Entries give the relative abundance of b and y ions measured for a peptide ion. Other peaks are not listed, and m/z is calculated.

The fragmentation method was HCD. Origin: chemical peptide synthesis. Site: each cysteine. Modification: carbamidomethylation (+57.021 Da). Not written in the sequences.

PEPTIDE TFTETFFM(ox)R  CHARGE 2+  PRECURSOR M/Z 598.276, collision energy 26
175.119	4	y1
249.123	48	b2
322.154	4	y2
350.171	10	b3
469.223	13	y3
474.218	10	y7++
479.214	2	b4
547.752	4	y8++
580.261	10	b5
616.291	19	y4
717.339	38	y5
846.381	29	y6
947.429	100	y7

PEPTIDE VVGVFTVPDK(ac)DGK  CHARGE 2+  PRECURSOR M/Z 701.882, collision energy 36
199.144	26	b2
204.134	6	y2
256.166	43	b3
319.161	6	y3
351.177	1	y6++
355.234	3	b4
489.267	21	y4
604.294	7	y5
701.346	100	y6
800.415	11	y7
901.463	9	y8
1048.531	13	y9
1204.621	4	y11

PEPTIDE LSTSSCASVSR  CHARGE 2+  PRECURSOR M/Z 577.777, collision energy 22
175.119	4	y1
201.123	34	b2
262.151	19	y2
302.171	5	b3
361.219	10	y3
383.679	6	y7++
389.203	8	b4
427.195	1	y8++
448.251	21	y4
476.235	5	b5
477.719	100	y9++
519.289	20	y5
521.235	26	y10++
636.266	2	b6
679.319	37	y6
707.303	5	b7
766.351	52	y7
794.335	2	b8
853.383	55	y8
954.431	64	y9
1041.463	24	y10